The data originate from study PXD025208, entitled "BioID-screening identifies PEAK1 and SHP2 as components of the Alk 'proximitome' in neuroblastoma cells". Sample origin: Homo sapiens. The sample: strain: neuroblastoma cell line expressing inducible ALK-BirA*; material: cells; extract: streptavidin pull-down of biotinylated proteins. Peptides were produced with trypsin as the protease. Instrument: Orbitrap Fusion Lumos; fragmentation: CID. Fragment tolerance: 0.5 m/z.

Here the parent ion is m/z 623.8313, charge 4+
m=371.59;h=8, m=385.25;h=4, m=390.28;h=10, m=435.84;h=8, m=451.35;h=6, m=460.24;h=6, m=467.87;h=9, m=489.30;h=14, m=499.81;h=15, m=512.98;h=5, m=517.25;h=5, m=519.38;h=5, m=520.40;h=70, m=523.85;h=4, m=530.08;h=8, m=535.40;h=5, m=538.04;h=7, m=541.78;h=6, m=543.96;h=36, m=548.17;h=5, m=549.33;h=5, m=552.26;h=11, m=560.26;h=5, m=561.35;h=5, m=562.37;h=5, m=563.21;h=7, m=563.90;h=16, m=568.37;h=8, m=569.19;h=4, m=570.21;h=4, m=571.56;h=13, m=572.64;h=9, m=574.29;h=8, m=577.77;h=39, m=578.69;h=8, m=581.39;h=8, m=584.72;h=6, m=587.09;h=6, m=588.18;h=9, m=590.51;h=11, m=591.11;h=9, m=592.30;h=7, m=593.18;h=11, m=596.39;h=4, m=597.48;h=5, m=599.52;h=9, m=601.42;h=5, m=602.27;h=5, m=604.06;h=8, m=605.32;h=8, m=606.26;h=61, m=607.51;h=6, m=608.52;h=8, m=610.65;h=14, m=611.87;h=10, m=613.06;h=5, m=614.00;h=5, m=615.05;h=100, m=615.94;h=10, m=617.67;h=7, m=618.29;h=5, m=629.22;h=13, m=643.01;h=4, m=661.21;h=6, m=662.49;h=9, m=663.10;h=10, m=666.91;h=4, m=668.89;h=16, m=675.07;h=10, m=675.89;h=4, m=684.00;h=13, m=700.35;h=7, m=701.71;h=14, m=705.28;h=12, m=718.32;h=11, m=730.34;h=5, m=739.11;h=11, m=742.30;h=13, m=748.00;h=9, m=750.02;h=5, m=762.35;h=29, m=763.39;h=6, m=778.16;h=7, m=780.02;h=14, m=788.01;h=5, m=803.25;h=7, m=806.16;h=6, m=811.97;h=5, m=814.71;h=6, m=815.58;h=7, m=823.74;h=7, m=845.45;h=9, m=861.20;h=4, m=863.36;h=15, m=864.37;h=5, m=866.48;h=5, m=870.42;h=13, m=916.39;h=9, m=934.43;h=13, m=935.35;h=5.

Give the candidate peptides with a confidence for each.
RVEEDIQQQK(+304.21)ATGSEVSQR
Match confidence: 99%

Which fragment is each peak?
385.25 b3, 390.28 y3, 435.84 b7++, 467.87 y9++, 489.30 y4, 499.81 b8++, 520.40 b10+++, 543.96 b11+++, 563.90 b9++, 577.77 b12+++, 618.29 y5, 629.22 b5, 684.00 y10++, 705.28 y6, 742.30 b6, 748.00 y11++, 762.35 y7, 763.39 y7 M+1, 780.02 b10++, 863.36 y8, 864.37 y8 M+1, 870.42 b7, 934.43 y9, 935.35 y9 M+1